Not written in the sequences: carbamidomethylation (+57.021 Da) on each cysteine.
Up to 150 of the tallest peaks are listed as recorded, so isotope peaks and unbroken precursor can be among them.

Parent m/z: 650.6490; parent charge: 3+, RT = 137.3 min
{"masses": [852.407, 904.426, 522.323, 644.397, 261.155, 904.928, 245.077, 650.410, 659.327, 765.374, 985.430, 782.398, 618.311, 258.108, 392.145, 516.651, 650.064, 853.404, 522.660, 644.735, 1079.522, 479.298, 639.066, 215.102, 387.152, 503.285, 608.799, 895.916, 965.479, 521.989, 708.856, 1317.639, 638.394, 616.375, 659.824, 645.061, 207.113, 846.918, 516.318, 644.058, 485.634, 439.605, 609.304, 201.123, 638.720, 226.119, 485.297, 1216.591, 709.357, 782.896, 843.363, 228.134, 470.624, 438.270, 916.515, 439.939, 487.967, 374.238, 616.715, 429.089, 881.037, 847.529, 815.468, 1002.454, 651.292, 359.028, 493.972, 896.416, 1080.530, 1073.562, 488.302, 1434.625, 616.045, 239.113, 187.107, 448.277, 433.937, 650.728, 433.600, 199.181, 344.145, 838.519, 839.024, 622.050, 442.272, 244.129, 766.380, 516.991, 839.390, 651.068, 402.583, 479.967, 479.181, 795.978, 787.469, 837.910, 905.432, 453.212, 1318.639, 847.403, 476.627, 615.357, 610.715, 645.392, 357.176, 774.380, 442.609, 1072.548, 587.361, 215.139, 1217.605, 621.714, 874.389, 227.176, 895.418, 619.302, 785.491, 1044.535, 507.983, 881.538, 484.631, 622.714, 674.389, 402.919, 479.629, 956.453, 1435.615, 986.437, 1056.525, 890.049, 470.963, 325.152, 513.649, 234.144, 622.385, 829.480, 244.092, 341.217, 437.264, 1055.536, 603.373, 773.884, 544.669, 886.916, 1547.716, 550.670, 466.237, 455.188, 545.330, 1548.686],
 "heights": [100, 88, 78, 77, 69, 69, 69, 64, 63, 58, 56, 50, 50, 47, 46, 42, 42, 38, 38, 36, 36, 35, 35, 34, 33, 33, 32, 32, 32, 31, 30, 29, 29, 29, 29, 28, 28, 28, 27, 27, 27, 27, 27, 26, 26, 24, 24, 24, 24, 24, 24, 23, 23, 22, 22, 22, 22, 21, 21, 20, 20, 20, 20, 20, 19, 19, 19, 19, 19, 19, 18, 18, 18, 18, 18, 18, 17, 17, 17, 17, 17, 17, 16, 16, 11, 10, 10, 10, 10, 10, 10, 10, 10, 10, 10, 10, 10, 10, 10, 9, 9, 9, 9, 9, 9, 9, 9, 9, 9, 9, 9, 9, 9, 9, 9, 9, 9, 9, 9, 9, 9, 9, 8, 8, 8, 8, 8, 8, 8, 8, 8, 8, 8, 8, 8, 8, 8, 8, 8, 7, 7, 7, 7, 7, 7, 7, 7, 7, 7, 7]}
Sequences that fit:
1. (carb)-VDEFVTHNLSFDEINK (high)
Calculated monoisotopic mass: 1948.9167 Da | Intensity explained: 40% | Cleavages seen: 14 of 15 | Source protein: Alcohol dehydrogenase class-3 (ADH5, P11766) | Species: Homo sapiens | Precursor neutral mass: 1948.925 Da
Marked peaks: 261.155: y2 | 374.238: y3 | 503.285: y4 | 618.311: y5 | 765.374: y6 | 852.407: y7 | 965.479: y8 | 1079.522: y9 | 1216.591: y10 | 608.799: y10++ | 1317.639: y11 | 659.327: y11++ | 708.856: y12++ | 782.398: y13++ | 846.918: y14++ | 904.426: y15++ | 258.108: b2 | 387.152: b3 | 985.430: b8 | 244.129: y2-NH3 | 773.884: y13-NH3++ | 837.910: y14-H2O++ | 895.418: y15-H2O++ | 895.916: y15-NH3++ | 357.176: internal EIN | 392.145: internal DEF | 466.237: internal THNL | 609.304: y10++ M+1 | 659.824: y11++ M+1 | 709.357: y12++ M+1 | 766.380: y6 M+1 | 774.380: y13-NH3++ M+1 | 782.896: y13++ M+1 | 853.404: y7 M+1 | 896.416: y15-NH3++ M+1 | 904.928: y15++ M+1 | 905.432: y15++ M+2 | 986.437: b8 M+1 | 1080.530: y9 M+1 | 1217.605: y10 M+1 | 1318.639: y11 M+1

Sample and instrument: The specimen is from Homo sapiens. Sample details: run type: fraction series; material: cell lysate tryptic digest; method: 2D SCX-RP UHPLC-MS/MS, long gradients; fraction: SCX 10 mM salt step. Enzymatic digestion was performed using trypsin. Acquired with HCD fragmentation.